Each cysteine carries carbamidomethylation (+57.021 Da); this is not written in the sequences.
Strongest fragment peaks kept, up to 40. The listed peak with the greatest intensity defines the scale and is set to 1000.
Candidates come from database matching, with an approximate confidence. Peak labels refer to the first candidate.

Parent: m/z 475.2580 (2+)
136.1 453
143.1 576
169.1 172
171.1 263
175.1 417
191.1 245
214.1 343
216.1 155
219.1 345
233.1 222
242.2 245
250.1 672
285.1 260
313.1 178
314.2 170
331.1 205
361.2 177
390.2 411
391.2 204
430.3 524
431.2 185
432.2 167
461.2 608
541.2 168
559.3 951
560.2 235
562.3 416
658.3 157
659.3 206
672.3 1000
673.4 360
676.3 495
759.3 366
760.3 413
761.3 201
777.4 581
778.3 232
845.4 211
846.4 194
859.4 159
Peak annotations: 136.1 imm Y | 175.1 y1 | 216.1 y4++ | 250.1 a2 | 313.1 y3-H2O | 331.1 y3 | 430.3 y4 | 431.2 y4 isotope | 541.2 y5-H2O | 559.3 y5 | 560.2 y5 isotope | 658.3 b6-H2O | 659.3 b6-NH3 | 672.3 y6 | 673.4 y6 isotope | 676.3 b6
Potential peptides:
  NYLEVGVR - very high, 99%
PTMs: none | Molecular formula: C42H68N12O13 | Calculated monoisotopic mass: 948.5029 Da | Backbone bonds with an ion: 6 of 7 | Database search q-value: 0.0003 | Source protein: Glycosyl transferase, group 1 (Tery_2168, Q113C3) | Position in protein: 659-666 | Species: Trichodesmium erythraeum | Residues whose order the peaks leave open: N1-Y2

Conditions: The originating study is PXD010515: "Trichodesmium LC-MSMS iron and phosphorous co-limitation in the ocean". The sample was sourced from Trichodesmium erythraeum IMS101. The peptides come from proteins digested with trypsin. Instrument = Orbitrap Fusion. Fragment m/z values are accurate only to about 0.5.